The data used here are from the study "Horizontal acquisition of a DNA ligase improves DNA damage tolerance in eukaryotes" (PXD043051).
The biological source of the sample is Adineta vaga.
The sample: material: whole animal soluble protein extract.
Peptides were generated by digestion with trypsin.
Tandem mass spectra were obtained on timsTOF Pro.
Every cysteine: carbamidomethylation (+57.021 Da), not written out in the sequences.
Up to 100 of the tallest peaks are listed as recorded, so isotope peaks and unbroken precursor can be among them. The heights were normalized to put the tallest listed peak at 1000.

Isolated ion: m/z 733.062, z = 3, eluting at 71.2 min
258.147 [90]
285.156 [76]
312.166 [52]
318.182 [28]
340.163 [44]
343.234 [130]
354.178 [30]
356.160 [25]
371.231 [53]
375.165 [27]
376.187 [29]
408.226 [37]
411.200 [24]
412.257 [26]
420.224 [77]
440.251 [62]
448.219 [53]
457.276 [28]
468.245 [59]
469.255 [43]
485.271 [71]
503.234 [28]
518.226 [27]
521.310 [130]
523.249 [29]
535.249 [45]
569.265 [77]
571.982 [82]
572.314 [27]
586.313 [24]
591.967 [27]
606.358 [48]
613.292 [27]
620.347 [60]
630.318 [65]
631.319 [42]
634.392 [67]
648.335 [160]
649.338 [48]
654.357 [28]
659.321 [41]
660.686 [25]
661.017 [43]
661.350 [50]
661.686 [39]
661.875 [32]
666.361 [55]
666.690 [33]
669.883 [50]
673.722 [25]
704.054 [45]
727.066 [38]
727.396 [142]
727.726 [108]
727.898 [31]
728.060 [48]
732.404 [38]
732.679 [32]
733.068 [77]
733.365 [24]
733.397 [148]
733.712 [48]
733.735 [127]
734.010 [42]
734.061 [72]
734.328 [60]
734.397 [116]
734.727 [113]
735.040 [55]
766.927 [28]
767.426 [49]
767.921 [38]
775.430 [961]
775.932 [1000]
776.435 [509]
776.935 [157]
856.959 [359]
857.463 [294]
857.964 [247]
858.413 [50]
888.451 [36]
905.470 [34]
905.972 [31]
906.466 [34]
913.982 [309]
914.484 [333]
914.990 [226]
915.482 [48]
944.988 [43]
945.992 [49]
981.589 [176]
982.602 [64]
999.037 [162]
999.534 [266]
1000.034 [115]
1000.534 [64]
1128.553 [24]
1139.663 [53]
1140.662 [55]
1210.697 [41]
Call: SLGINYPNQASAPHLILGGFK (prob. 0.99)
Molecular formula: C101H157N27O28
Backbone bonds with an ion: 13 of 20
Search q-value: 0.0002
Specificity: one end was not made by the enzyme
Stretches of unproven order: P7-N8, S11-A12, P13-L15, G18-K21
Ion assignments: y_4 = 408.226, y_5 = 521.310, y_6 = 634.392, y_9 = 981.589, y_11 = 1139.663, y_12 = 1210.697, y_13^2+ = 669.883, y_15^2+ = 775.430, y_16^2+ = 856.959, y_17^2+ = 913.982, y_19^2+ = 999.037, y_19^3+ = 666.361, y_20^3+ = 704.054, b_3 = 258.147, b_4 = 371.231, b_5 = 485.271, b_6 = 648.335, y_15-NH3^2+ = 766.927, y_17-NH3^2+ = 905.470, b_5-NH3 = 468.245, b_6-H2O = 630.318, a_4 = 343.234, a_5 = 457.276, precursor-H2O^3+ = 727.066, precursor-NH3^3+ = 727.396, precursor^3+ = 733.068, int. GIN = 285.156, int. PNQ = 340.163, int. NYP = 375.165, int. PNQA = 411.200, int. GINY = 448.219, int. PNQASA = 569.265, b_6-H2O isotope = 631.319, b_6 isotope = 649.338, y_19^3+ isotope = 666.690, precursor-NH3^3+ isotope = 727.726, precursor-NH3^3+ 2nd isotope = 728.060, precursor^3+ isotope = 733.397, precursor^3+ 2nd isotope = 733.735, y_15-NH3^2+ isotope = 767.426, y_15-NH3^2+ 2nd isotope = 767.921, y_15^2+ isotope = 775.932, y_15^2+ 2nd isotope = 776.435, y_15^2+ 3rd isotope = 776.935, y_16^2+ isotope = 857.463, y_16^2+ 2nd isotope = 857.964, y_17-NH3^2+ isotope = 905.972, y_17-NH3^2+ 2nd isotope = 906.466, y_17^2+ isotope = 914.484, y_17^2+ 2nd isotope = 914.990, y_19^2+ isotope = 999.534, y_19^2+ 2nd isotope = 1000.034, y_19^2+ 3rd isotope = 1000.534, y_11 isotope = 1140.662